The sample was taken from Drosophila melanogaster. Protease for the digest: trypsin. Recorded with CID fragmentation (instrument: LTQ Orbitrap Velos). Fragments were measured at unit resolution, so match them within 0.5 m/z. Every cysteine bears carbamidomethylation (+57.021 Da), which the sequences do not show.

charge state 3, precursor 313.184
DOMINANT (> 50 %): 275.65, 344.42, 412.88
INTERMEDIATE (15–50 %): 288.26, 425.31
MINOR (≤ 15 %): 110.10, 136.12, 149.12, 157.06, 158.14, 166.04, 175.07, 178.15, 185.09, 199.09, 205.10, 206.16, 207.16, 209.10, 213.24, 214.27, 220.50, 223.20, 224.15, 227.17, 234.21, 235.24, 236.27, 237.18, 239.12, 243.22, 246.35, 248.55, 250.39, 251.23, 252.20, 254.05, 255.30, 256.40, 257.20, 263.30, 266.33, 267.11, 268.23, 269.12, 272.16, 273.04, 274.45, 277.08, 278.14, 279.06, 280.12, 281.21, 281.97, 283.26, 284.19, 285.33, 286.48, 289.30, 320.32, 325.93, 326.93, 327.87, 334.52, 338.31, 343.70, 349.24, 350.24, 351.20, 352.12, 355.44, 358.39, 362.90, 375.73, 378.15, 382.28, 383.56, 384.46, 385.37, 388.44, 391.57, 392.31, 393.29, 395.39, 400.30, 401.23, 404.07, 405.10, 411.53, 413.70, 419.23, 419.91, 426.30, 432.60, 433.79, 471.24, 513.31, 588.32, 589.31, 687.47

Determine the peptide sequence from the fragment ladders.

Taking the precursor at m/z 313.184 with its charge of 3+, we get a neutral mass of 936.530 Da.

y ladder, read from the C-terminal end, beginning with water plus a proton (19.018):
y1 175.07: +156.05 = R
y2 288.26: +113.19 = L/I
y3 425.31: +137.05 = H
y4 588.32: +163.01 = Y
y5 687.47: +99.15 = V
Mass difference, last y ion to MH+: 250.07 = a mass that would fit H + L/I, or S + Y

b ions in order from the N-terminus, measured from a proton (1.007):
b2 251.23: +250.22 = a mass that would fit H + L/I, or S + Y
b3 350.24: +99.01 = V

Sequence with mass gaps: [gap 250.22]VYHLR. Each L may be isoleucine.

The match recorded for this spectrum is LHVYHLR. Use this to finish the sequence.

LH accounts for the 250.22 gap (calc. 250.143).
Peptide mass: 936.529 Da (calculated).

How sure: almost certain, 99%
Ion assignments: 110.10 is imm H, 136.12 is imm Y, 175.07 is y1+, 213.24 is y3++, 223.20 is a2+, 251.23 is b2+, 275.65 is y6+++, 288.26 is y2+, 344.42 is y5++, 350.24 is b3+, 412.88 is y6++, 425.31 is y3+, 426.30 is y3+ iso1, 588.32 is y4+, 589.31 is y4+ iso1, 687.47 is y5+